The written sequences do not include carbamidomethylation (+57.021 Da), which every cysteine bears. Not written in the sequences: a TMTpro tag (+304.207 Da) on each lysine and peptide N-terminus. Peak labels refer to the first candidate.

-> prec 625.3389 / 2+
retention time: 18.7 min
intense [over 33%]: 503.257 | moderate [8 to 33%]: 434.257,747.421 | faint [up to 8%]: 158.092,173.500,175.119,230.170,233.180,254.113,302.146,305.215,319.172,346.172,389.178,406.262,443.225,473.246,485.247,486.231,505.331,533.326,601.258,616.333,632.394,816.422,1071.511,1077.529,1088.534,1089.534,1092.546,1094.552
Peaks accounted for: 158.092 [y1-NH3], 175.119 [y1], 302.146 [y3-NH3], 305.215 [cleaved tag], 319.172 [y3], 389.178 [y4-NH3], 406.262 [a1], 434.257 [b1], 485.247 [y5-H2O], 486.231 [y5-NH3], 503.257 [y5], 505.331 [a2], 533.326 [b2], 601.258 [y6-NH3], 616.333 [p-H2O++], 632.394 [b3], 747.421 [b4], 816.422 [y8]
First choice: EVVDPSSGR, probability 0.99
Molecular formula: C46[13C]7H89N13[15N]2O19; Order not shown by the fragments: P5-S6, S7-G8

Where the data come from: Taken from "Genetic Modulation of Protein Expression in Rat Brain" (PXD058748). Sampled organism(s): Rattus norvegicus. Peptides were produced with trypsin as the protease. Spectra from Orbitrap Fusion, fragmentation method HCD.